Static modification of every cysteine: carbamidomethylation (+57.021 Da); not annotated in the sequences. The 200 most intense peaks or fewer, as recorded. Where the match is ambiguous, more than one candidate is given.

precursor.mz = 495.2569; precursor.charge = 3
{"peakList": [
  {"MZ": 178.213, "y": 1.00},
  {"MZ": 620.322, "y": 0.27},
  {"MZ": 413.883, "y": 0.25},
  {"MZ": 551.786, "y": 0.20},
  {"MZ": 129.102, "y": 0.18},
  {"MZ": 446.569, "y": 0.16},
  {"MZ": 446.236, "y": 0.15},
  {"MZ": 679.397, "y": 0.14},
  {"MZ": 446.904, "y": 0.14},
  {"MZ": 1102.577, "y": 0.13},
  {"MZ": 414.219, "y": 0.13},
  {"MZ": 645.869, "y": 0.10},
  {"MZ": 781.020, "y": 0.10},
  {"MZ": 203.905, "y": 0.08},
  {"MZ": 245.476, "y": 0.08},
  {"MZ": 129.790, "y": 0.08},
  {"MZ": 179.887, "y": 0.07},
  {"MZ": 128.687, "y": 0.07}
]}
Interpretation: FPHSAHQK[+114.0429]YVR, 90%
Modified residues: a diglycine remnant of ubiquitin on K8 | Monoisotopic mass: 1482.7480 Da | Precursor error: +0.6 ppm | Source protein: Large ribosomal subunit protein eL14 (RPL14, P50914) | Protein positions: 64-74 | Protein's organism: Homo sapiens | Order not shown by the fragments: S4-Q7, K8-R11
Peak identities:
679.397,y4
1102.577,y8
551.786,y8^2
620.322,y9^2
413.883,y9^3
446.236,y10^3
414.219,y9^3 13C
446.569,y10^3 13C
446.904,y10^3 13C2

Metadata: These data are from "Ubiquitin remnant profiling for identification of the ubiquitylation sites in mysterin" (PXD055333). Sampled organism(s): Homo sapiens. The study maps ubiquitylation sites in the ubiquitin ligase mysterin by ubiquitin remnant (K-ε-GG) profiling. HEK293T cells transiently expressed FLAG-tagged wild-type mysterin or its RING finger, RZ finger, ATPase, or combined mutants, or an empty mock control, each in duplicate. Experimental condition: strain: HEK293T; material: cells; genotype: mysterin ATPase mutant (K2426A/K2775A) overexpression; extract: K-ε-GG ubiquitin remnant peptide enrichment. The peptides come from proteins digested with trypsin. Acquisition details: instrument Orbitrap Fusion Lumos, fragmentation HCD.